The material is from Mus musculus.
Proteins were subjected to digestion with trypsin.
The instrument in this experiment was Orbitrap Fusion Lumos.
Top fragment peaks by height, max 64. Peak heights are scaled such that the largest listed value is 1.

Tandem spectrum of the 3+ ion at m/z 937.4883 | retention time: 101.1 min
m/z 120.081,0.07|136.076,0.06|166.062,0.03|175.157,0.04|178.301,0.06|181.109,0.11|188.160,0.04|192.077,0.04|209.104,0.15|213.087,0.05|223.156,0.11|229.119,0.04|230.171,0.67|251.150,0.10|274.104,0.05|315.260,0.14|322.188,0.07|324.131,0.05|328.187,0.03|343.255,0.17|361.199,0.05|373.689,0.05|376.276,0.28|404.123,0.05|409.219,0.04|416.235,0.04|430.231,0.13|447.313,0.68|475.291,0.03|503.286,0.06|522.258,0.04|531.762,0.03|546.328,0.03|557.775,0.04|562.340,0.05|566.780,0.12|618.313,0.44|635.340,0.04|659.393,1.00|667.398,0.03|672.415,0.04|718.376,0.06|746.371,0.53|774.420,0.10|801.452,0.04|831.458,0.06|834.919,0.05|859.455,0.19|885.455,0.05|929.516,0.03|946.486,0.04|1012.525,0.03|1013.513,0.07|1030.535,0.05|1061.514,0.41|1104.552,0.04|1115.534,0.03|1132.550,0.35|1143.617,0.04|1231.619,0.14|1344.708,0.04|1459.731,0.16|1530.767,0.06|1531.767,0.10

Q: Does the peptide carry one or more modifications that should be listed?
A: Yes, the peptide is modified: a TMT 6/10/11-plex tag on the N-terminus, carbamidomethylation on C2 and a TMT 6/10/11-plex tag on K21.

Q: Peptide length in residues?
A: 21 residues long.

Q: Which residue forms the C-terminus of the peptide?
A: Residue: lysine (K).

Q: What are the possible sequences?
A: (tmt)-IC(cam)DQISDAVLDAHLQQDPDAK(tmt)
Match probability: 99%

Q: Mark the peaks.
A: 376.276 is y1+ +K(tmt), 447.313 is y2+ +A, 562.340 is y3+ +D, 659.393 is y4+ +P, 774.420 is y5+ +D, 1030.535 is y7+ +QQ, 1143.617 is y8+ +L, 343.255 is b1+ +(tmt)-I, 503.286 is b2+ +C(cam), 618.313 is b3+ +D, 746.371 is b4+ +Q, 859.455 is b5+ +I, 946.486 is b6+ +S, 1061.514 is b7+ +D, 1132.550 is b8+ +A, 1231.619 is b9+ +V, 1344.708 is b10+ +L, 1459.731 is b11+ +D, 1530.767 is b12+ +A, 885.455 is y6-NH3+, 1012.525 is y7-H2O+, 1013.513 is y7-NH3+, 1115.534 is b8-NH3+, 315.260 is a1+, 475.291 is a2+, 718.376 is a4+, 831.458 is a5+, 1104.552 is a8+, 181.109 is int. AH-CO, 209.104 is int. AH, 213.087 is int. DP, 223.156 is int. HL-CO, 229.119 is int. LD, 251.150 is int. HL, 274.104 is int. SDA, 322.188 is int. AHL, 324.131 is int. DAH, 328.187 is int. VLD, 404.123 is int. C(cam)DQ, 230.171 is intact tag, 1531.767 is b12+ 13C